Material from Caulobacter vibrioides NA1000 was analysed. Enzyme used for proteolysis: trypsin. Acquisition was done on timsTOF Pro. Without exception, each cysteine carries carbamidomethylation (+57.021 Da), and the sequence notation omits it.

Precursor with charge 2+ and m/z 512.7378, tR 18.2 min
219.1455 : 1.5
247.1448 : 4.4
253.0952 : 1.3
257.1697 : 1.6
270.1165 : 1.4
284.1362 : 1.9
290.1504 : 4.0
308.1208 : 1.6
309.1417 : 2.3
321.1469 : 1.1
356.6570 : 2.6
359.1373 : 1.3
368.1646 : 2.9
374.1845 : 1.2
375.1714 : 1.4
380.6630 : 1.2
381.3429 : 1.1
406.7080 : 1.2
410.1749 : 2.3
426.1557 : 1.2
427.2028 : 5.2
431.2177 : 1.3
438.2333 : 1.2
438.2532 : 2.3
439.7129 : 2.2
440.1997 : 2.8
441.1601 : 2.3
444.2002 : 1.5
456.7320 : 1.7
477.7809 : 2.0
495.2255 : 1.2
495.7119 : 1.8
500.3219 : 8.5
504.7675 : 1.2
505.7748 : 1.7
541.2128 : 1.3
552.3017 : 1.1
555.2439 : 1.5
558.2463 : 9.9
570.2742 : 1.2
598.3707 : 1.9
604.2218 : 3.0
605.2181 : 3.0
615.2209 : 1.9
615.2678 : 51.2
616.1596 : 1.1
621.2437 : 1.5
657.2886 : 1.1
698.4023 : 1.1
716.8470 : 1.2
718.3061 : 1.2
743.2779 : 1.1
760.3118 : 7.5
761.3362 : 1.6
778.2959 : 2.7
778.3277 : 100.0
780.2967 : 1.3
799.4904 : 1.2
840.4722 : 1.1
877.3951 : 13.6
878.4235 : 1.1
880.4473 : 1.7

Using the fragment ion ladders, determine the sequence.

Precursor neutral mass is 1023.461 Da (m/z 512.7378, charge state 2+).

y fragments, read from the C-terminus, starting with one water and one proton (19.018):
y2 290.1504: +271.1326 = a mass that would fit D + R
y3 427.2028: +137.0524 = H
y4 558.2463: +131.0435 = M
y5 615.2678: +57.0215 = G
y6 778.3277: +163.0599 = Y
y7 877.3951: +99.0674 = V
Final y -> MH+: 147.07 = F

Together the steps give FVYGMH{271.1326}, with each open stretch written as its mass.

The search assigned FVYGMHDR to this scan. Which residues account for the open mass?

The gap of 271.1326 is DR, calculated 271.128.
The peptide's calculated mass is 1023.460 Da.

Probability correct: 99%
Identified fragments: 219.1455 is a2 | 247.1448 is b2 | 253.0952 is HD internal | 290.1504 is y2 | 368.1646 is b6²⁺ | 380.6630 is y6-H2O²⁺ | 410.1749 is y3-NH3 | 427.2028 is y3 | 541.2128 is y4-NH3 | 558.2463 is y4 | 615.2678 is y5 | 760.3118 is y6-H2O | 778.3277 is y6 | 877.3951 is y7